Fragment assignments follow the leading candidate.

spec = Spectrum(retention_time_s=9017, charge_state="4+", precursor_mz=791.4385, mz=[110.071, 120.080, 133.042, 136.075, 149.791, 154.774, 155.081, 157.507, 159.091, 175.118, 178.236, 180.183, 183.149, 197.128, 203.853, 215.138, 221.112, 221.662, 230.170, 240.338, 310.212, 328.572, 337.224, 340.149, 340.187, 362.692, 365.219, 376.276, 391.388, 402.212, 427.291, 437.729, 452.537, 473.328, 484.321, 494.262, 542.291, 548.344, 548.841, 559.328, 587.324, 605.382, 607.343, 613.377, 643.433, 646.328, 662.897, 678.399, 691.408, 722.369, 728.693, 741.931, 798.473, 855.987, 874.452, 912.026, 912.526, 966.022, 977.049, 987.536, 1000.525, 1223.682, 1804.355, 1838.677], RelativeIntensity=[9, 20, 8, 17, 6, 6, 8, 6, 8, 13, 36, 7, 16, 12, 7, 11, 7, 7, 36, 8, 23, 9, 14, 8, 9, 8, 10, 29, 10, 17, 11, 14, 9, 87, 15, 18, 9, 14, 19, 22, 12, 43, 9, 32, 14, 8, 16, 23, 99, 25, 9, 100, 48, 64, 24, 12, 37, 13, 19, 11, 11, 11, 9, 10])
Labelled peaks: 120.080 [imm F], 133.042 [imm C(cam)], 155.081 [PG internal], 197.128 [b2-H2O], 215.138 [b2], 230.170 [whole tag], 310.212 [b3-H2O], 340.187 [PLE internal], 365.219 [PGPL internal], 376.276 [y1], 427.291 [b4], 484.321 [y4(2+)], 494.262 [PGPLE internal], 548.841 [y5(2+)], 559.328 [a5], 587.324 [b5], 605.382 [y6(2+)], 607.343 [PGPLEL internal], 662.897 [y7(2+)], 691.408 [y8(2+)], 741.931 [y9(2+)], 798.473 [y10(2+)], 855.987 [y11(2+)], 912.526 [y12(2+)], 977.049 [y13(2+)]
Rank 1: LTLVC[Carbamidomethyl]STAPGPLELDLTGDLESFK[TMT6plex]K[TMT6plex] - 99%
Modifications: carbamidomethylation on C5, a TMT 6/10/11-plex tag on K24 and a TMT 6/10/11-plex tag on K25; Chemical formula: C136[13C]8H238N30[15N]2O44S; Theoretical neutral mass: 3161.7299 Da; Source protein: Rho GDP-dissociation inhibitor 1 (ARHGDIA, A0ABI7YR66); Location: 131-155; Taxon: Felis catus; Observed mass: 3161.725 Da

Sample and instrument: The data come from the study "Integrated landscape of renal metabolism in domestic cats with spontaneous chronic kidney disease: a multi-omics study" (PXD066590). The sample was obtained from Felis catus. Sample details: material: kidney cortex. Peptides were produced with trypsin as the protease. MS/MS acquired on Orbitrap Fusion Lumos.